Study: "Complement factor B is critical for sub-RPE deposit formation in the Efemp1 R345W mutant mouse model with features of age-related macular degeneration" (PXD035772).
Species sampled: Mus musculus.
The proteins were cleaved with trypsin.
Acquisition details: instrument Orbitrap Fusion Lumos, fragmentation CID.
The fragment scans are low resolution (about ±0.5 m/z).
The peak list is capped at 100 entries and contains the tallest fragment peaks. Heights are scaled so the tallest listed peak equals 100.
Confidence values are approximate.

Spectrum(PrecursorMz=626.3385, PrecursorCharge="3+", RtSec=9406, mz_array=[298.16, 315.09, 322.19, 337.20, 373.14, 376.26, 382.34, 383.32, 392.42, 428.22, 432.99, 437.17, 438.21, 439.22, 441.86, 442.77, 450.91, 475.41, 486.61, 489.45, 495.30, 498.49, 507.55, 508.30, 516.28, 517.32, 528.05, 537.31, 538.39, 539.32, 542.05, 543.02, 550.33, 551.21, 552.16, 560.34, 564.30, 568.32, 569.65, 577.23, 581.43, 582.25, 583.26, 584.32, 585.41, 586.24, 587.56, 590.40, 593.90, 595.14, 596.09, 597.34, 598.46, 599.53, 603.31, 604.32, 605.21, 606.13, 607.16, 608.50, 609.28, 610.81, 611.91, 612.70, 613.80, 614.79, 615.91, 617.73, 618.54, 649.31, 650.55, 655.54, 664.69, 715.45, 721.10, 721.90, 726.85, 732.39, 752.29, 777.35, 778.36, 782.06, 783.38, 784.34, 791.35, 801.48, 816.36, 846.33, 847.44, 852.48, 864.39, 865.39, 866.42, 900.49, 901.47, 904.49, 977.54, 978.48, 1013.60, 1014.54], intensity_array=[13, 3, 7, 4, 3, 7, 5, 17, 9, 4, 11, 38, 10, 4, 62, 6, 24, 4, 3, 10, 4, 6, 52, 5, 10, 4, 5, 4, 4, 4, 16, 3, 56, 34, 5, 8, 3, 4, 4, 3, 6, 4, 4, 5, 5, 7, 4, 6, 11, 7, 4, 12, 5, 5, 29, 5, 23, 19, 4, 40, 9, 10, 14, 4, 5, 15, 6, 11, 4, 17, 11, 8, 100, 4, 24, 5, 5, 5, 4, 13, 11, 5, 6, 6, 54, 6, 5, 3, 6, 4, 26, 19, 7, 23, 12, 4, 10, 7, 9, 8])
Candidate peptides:
#1 [TMT6plex]-ASQPTSVISQVIDM[Oxidation]R, probability 0.99
Formula: C76[13C]4H138N21[15N]O27S
Explained intensity: 47%
Bonds covered: 9 of 14
Protein match: Serine/threonine-protein kinase MRCK alpha (Cdc42bpa, Q3UU96)
Protein positions: 1110-1124
Protein's organism: Mus musculus
Observed mass: 1875.994 Da
Order taken from the database: A1-Q3, P4-S6, M14-R15
Peak assignments:
664.69 → b11^2+
441.86 → b7-H2O^2+
550.33 → y4
507.55 → b8^2+
437.17 → y3
864.39 → y7
450.91 → b7^2+
721.10 → b12^2+
900.49 → b7
649.31 → y5
614.79 → b10^2+
777.35 → y6
901.47 → b7 isotope
432.99 → y7^2+
977.54 → y8
438.21 → y3 isotope
489.45 → y8^2+
516.28 → b3
1013.60 → b8
322.19 → y2
978.48 → y8 isotope
801.48 → b6
784.34 → b6-NH3
783.38 → b6-H2O
517.32 → b3 isotope